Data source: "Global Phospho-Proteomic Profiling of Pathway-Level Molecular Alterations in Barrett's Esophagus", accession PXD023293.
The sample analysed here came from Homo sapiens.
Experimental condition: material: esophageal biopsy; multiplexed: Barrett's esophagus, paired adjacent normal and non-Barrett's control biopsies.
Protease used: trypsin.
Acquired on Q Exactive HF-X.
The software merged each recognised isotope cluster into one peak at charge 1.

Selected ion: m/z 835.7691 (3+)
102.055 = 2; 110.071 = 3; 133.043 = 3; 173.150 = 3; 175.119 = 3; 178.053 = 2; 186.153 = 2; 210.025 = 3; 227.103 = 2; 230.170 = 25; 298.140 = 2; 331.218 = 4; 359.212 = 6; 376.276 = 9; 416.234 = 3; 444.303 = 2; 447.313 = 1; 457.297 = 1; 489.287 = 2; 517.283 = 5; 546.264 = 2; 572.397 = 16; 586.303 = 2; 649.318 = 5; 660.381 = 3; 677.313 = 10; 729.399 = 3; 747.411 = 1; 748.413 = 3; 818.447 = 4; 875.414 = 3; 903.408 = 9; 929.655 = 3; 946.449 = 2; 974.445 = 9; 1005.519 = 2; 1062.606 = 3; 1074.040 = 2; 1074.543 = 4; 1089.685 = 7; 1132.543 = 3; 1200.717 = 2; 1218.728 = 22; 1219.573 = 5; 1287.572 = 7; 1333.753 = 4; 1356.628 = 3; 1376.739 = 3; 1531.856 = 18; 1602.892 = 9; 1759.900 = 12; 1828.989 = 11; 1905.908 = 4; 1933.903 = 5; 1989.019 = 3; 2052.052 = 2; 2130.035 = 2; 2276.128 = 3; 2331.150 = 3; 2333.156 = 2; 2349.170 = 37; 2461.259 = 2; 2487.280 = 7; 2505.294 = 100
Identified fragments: 376.276 (y1), 572.397 (y3), 929.655 (y4), 1089.685 (y5), 1218.728 (y6), 1333.753 (y7), 1531.856 (y9), 1602.892 (y10), 1828.989 (y12), 1989.019 (y13), 1074.040 (y15++), 359.212 (b1), 416.234 (b2), 517.283 (b3), 677.313 (b4), 903.408 (b6), 974.445 (b7), 1287.572 (b10), 1933.903 (b13), 2130.035 (b15), 1200.717 (y6-H2O), 331.218 (a1), 489.287 (a3), 649.318 (a4), 875.414 (a6), 946.449 (a7), 1905.908 (a13), 2505.294 (precursor), 298.140 (PEA internal), 102.055 (imm E), 133.043 (imm C(cam)), 230.170 (tag ion), 1074.543 (y15++ 13C)
Top hit: [+229.1629]-EGTC[+57.0215]PEAPTDEC[+57.0215]K[+229.1629]PVK[+229.1629]
ID confidence: almost certain
Runners-up: n/a
Elemental formula: C98[13C]12H180N23[15N]3O35S2 | Precursor error: -0.2 ppm | Intensity explained: 71% | Bonds covered: 12 of 15 | From protein: Serotransferrin (TF, P02787) | Protein positions: 347-362 | Protein's organism: Homo sapiens | Neutral mass: 2504.285 Da